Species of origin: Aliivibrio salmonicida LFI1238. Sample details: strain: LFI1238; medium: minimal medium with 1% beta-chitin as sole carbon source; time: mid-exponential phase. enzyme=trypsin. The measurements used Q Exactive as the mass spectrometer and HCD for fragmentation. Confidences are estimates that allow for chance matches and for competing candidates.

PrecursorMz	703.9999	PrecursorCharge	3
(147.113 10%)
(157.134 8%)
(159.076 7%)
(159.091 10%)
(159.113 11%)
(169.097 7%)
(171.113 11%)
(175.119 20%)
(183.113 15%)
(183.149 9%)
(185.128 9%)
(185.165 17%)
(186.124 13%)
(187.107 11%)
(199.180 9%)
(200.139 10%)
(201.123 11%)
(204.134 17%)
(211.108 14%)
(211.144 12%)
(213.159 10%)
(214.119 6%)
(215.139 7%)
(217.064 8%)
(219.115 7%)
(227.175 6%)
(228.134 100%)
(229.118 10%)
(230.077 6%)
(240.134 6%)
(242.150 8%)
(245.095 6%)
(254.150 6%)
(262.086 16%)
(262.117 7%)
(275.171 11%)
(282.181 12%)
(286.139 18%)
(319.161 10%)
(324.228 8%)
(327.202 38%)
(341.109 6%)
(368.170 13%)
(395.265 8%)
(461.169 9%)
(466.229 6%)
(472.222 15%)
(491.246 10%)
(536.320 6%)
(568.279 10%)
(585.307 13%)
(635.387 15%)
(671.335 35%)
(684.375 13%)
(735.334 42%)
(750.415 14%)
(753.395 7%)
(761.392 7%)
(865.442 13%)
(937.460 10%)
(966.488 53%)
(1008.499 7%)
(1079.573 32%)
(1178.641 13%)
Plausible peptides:
#1 M[+15.9949]NPLLVSVEDNFPM[+15.9949]TDAGK, probability 0.99
Formula: C90H144N22O32S2; Mass error: +1.0 ppm; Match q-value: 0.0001; Source protein: Putative outer membrane protein (VSAL_I0165, B6EPC2); Position in protein: 86-104; Taxon: Aliivibrio salmonicida; Residues the ladder does not order: M1-N2, P3-L4, S7-F12, P13-M14, T15-D16
Explained peaks: 147.113 y1, 186.124 y2-H2O, 187.107 y2-NH3, 204.134 y2, 262.086 b2, 275.171 y3, 324.228 internal PLL, 368.170 y7++, 461.169 internal PM[+15.9949]TD, 472.222 b4, 491.246 y5, 568.279 b5-NH3, 585.307 b5, 671.335 y7-CH4SO, 684.375 b6, 735.334 y7, 753.395 b7-H2O
Likely co-fragmented peptide: LNVITDDVFTIR/2 at m/z 703.39, with 175.119 y1, 228.134 b2, 327.202 b3, 536.320 y4, 635.387 y5, 750.415 y6, 865.442 y7, 966.488 y8, 1079.573 y9, 1178.641 y10